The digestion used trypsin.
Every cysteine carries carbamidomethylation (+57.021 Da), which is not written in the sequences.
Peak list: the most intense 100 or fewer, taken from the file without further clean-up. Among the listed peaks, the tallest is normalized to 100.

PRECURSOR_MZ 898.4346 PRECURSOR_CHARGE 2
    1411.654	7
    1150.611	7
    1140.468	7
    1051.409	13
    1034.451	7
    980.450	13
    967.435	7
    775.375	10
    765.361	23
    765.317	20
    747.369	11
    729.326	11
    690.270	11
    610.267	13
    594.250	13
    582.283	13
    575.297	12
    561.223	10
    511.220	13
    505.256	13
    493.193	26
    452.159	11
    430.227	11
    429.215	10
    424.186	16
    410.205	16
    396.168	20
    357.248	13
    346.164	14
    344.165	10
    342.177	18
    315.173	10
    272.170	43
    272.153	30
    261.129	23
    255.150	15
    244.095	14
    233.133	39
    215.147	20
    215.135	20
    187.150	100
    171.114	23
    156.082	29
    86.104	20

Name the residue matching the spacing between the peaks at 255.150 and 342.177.
The gap amounts to 87.027; the matching residue is serine (S) at residue mass 87.032.

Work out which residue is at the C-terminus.
Histidine, i.e. H.

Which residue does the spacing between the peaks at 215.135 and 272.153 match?
Taking the difference yields 57.018, in agreement with glycine (G), residue mass 57.021.

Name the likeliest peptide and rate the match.
TIGISSSVANTPYYSVH (high, 99%)

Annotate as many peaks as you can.
156.08 -> y1, 187.15 -> a2, 215.14 -> b2, 255.15 -> y2, 272.15 -> b3, 342.18 -> y3, 424.19 -> PYY internal, 505.26 -> y4, 511.22 -> PYYS internal, 610.27 -> y11-H2O++, 747.37 -> y6-H2O, 765.36 -> y6, 980.45 -> y8, 1034.45 -> y9-NH3, 1411.65 -> y13

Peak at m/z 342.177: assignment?
The peak at m/z 342.177 is y3: the last 3 residues (SVH), charge 1+.